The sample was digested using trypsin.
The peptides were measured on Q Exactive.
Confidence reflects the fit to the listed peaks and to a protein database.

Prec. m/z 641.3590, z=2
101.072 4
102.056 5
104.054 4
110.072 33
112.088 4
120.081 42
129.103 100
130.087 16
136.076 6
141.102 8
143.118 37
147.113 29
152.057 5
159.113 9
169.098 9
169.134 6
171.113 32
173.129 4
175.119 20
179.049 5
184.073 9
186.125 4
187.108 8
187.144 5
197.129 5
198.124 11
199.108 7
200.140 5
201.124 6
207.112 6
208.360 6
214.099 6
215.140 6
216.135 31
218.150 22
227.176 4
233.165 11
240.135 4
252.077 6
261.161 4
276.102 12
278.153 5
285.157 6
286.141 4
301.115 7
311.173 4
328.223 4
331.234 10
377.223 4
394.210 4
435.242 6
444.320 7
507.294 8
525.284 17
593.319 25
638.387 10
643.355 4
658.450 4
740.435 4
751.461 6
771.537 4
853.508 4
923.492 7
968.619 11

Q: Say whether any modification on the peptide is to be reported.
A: Modified: yes (phosphorylation on S3).

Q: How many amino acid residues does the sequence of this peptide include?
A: Length: 11 residues.

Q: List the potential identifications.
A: SKS[Phospho]QLTLLLAK
Confidence: 90%

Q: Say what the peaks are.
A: 129.103 (y1-H2O), 216.135 (b2), 147.113 (y1), 218.150 (y2), 525.284 (y9-NH3++), 130.087 (y1-NH3), 198.124 (b2-H2O), 968.619 (y9-H3PO4), 331.234 (y3), 444.320 (y4), 199.108 (b2-NH3), 285.157 (b3-H3PO4), 201.124 (y2-NH3), 200.140 (y2-H2O), 853.508 (b8-H3PO4), 658.450 (y6), 771.537 (y7), 740.435 (b7-H3PO4), 101.072 (imm Q), 328.223 (LTL internal)

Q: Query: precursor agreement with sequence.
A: Compared with the calculated m/z (641.3625), the error amounts to -5.5 ppm.